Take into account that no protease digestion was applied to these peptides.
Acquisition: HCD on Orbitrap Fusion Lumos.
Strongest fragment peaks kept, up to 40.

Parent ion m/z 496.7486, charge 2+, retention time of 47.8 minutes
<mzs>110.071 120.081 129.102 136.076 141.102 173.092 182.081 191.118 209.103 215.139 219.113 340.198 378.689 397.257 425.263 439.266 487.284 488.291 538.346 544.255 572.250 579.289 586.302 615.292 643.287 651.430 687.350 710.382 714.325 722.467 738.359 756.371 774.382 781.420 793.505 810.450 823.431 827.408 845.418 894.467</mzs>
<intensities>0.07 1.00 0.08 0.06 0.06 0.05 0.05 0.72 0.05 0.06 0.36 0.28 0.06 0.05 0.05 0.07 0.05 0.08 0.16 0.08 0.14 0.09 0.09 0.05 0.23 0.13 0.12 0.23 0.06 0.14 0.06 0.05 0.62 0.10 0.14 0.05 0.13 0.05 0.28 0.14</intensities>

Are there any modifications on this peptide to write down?
Yes, as follows: oxidation on M5.

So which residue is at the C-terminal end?
L/I, that is, leucine or isoleucine.

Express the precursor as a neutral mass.
Mass (neutral) 991.483 Da, computed as (m/z − 1.00728) × 2.

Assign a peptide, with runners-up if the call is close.
FASTM(+15.99)VHAL
Conf.: 99%

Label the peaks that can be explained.
imm(H) (110.071), imm(F) (120.081), a2 (191.118), int. HA (209.103), b2 (219.113), y3 (340.198), y7-H2O++ (378.689), y4 (439.266), y5 (586.302), y6 (687.350), y7-CH4SO (710.382), y7-H2O (756.371), y7 (774.382), y8-CH4SO (781.420), y8-H2O (827.408), y8 (845.418)

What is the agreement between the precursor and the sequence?
Compared with the calculated m/z (496.7471), the error amounts to +3.0 ppm.

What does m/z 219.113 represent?
m/z 219.113 is b2: the first 2 residues (FA), charge 1+.